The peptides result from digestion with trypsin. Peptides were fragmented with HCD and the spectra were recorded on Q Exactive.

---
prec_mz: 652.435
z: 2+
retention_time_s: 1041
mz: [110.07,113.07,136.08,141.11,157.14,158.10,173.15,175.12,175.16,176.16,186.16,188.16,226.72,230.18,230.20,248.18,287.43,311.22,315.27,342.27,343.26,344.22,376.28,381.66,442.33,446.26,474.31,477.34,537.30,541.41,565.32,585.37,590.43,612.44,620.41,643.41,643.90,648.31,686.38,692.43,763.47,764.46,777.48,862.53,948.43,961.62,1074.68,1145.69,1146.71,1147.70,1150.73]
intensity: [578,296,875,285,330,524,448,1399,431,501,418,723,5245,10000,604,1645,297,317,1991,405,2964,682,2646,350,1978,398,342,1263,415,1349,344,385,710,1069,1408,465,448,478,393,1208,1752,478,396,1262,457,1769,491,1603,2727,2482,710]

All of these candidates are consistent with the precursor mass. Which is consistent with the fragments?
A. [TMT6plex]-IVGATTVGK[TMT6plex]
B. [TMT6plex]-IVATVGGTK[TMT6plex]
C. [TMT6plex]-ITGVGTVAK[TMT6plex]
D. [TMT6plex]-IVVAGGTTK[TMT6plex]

D. The counts of b and y ions that match are 5 for A, 6 for B, 3 for C and 10 for D.

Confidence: 0.99
Matched peaks: 230.18 cleaved tag | 315.27 a1 | 343.26 b1 | 376.28 y1 | 442.33 b2 | 477.34 y2 | 541.41 b3 | 612.44 b4 | 643.41 p-H2O^2+ | 643.90 p-NH3^2+ | 692.43 y5 | 763.47 y6 | 862.53 y7 | 961.62 y8